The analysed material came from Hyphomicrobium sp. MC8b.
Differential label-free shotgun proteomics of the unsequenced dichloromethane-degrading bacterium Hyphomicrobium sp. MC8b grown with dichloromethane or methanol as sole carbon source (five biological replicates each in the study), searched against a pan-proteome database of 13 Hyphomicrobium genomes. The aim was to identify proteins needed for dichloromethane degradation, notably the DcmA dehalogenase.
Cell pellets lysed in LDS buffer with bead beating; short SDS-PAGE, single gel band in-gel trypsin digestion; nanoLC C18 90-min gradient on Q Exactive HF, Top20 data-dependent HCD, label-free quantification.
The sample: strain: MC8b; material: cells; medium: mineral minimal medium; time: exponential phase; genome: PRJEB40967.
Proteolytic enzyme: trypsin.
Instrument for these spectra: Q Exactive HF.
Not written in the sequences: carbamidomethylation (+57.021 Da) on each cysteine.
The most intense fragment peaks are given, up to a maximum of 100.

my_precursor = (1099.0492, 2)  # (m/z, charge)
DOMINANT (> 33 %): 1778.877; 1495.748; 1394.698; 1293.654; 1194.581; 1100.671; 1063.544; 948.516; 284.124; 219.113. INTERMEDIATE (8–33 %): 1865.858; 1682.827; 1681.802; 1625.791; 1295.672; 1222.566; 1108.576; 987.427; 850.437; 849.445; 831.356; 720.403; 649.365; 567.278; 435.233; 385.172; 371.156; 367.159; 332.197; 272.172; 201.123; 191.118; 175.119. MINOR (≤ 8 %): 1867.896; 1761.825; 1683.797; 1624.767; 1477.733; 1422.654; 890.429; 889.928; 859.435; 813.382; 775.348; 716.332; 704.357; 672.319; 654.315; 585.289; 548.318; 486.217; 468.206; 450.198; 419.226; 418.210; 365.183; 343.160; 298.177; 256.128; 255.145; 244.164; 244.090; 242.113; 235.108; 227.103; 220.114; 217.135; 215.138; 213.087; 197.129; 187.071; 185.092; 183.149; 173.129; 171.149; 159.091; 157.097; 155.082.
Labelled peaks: 157.097: internal AP(+15.99)-CO, 173.129: internal TV-CO, 175.119: y1, 185.092: internal AP(+15.99), 187.071: internal GE, 191.118: a2, 197.129: internal TL-H2O, 201.123: internal TV, 215.138: internal TL, 219.113: b2, 220.114: b2 13C, 242.113: internal AP(+15.99)G, 255.145: y2-NH3, 272.172: y2, 298.177: internal IAP(+15.99), 332.197: b3, 371.156: internal AP(+15.99)GE, 418.210: y3-NH3, 435.233: y3, 548.318: y4, 649.365: y5, 720.403: y6, 849.445: y7, 948.516: y8, 1063.544: y9, 1194.581: y10, 1293.654: y11, 1394.698: y12, 1477.733: y13-H2O, 1495.748: y13, 1624.767: y14, 1681.802: y15
Best candidate: FAIAP(+15.99)GETTVMDVEATLYPR
Assignment confidence: 99%
Alternatives: none in contention
Mods: oxidation on P5
Molecular formula: C98H153N23O32S
Monoisotopic mass: 2196.0773 Da
Explained intensity: 59%
Backbone bonds with an ion: 17 of 19
Measured neutral mass: 2196.084 Da